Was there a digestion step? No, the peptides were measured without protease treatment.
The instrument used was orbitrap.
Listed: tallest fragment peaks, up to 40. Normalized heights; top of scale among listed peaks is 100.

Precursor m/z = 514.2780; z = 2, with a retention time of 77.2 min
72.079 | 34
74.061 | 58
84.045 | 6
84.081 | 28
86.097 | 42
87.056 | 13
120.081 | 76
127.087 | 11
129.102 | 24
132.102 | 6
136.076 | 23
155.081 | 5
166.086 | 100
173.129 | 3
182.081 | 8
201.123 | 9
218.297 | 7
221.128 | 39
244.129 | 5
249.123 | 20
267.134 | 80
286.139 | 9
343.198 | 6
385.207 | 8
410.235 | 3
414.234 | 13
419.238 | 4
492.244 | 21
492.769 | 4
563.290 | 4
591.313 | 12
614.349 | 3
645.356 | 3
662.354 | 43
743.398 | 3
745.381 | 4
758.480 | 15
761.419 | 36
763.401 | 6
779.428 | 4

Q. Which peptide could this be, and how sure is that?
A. TFKDVAVTF (99%)

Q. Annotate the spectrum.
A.
| m/z | ion |
|---|---|
| 72.08 | imm. V |
| 74.06 | a1+ |
| 84.08 | imm. K-NH3 |
| 120.08 | imm. F |
| 166.09 | y1+ |
| 173.13 | int. VT-CO |
| 201.12 | int. VT |
| 221.13 | a2+ |
| 244.13 | int. KD |
| 249.12 | b2+ |
| 267.13 | y2+ |
| 286.14 | int. DVA |
| 343.20 | int. KDV |
| 385.21 | int. DVAV |
| 414.23 | int. KDVA |
| 492.24 | b4+ |
| 591.31 | b5+ |
| 662.35 | b6+ |
| 761.42 | b7+ |
| 779.43 | y7+ |

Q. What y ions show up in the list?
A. y1, y2 and y7.